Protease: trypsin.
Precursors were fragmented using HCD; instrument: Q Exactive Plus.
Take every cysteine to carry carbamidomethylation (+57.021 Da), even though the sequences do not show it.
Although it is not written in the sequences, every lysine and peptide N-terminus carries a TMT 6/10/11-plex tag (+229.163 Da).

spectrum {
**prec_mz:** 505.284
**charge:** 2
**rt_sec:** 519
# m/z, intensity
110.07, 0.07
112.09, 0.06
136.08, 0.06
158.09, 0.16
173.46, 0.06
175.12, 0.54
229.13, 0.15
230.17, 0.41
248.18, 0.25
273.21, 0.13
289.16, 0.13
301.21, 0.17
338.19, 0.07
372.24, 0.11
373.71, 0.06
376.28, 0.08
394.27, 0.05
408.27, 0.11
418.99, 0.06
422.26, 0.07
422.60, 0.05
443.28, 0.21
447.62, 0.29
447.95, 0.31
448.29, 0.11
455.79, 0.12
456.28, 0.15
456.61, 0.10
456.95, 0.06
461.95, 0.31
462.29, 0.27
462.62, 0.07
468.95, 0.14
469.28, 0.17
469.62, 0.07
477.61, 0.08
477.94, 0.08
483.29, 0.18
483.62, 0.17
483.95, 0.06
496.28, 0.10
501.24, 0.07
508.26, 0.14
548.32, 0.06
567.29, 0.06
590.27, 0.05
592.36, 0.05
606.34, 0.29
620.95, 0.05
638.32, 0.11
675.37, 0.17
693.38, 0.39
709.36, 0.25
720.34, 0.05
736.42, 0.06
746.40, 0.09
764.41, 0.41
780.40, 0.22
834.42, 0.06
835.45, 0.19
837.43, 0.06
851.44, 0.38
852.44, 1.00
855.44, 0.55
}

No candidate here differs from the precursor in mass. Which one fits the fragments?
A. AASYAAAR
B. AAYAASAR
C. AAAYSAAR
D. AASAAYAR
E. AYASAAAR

C, i.e. AAAYSAAR.

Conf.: 99%
Peaks accounted for:
112.09,imm. R-17
136.08,imm. Y
158.09,y1-17
175.12,y1
229.13,y2-17
230.17,intact tag
273.21,a1
301.21,b1
372.24,b2
443.28,b3
496.28,p-18(2+)
567.29,y5
606.34,b4
638.32,y6
675.37,b5-18
693.38,b5
709.36,y7
736.42,a6
746.40,b6-18
764.41,b6
835.45,b7